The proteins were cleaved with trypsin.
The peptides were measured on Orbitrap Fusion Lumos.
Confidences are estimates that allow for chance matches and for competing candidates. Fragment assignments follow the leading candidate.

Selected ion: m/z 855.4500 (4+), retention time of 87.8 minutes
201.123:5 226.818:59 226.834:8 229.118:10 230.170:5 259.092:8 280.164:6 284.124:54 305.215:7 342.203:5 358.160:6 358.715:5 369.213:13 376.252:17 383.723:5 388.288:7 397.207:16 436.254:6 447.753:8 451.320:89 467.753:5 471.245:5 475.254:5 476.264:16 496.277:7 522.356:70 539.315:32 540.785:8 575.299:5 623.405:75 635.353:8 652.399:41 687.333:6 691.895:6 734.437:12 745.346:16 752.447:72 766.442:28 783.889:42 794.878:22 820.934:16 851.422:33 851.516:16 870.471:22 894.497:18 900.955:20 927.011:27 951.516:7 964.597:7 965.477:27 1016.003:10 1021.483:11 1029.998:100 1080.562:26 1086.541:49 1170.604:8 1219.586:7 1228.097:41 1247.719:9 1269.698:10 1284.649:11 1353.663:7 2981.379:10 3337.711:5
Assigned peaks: -
Assignment: unknown